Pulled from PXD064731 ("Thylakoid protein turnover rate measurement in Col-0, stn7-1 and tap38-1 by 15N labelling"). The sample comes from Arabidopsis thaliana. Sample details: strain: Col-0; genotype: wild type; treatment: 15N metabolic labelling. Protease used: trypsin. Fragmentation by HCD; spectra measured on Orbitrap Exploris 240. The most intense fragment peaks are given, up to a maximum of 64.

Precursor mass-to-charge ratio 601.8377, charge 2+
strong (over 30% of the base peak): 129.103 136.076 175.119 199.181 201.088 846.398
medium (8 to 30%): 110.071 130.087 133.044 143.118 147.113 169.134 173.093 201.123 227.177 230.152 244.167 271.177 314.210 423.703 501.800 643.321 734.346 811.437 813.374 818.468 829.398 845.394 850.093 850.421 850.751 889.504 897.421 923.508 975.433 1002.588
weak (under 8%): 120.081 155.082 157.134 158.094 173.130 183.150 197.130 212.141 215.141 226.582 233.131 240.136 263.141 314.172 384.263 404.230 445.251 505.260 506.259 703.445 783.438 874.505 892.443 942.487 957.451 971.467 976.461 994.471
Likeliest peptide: AEIADSIKLDK
Conf.: 0.99
Alternatives: nothing close
PTMs: none
Chemical formula: C52H91N13O19
Precursor mass error: +4.5 ppm
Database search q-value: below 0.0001
Interpreted peaks: 129.103 y1-H2O, 130.087 y1-NH3, 147.113 y1, 173.093 a2, 201.088 b2, 314.172 b3, 445.251 y8++, 501.800 y9++, 703.445 y6, 818.468 y7, 889.504 y8, 1002.588 y9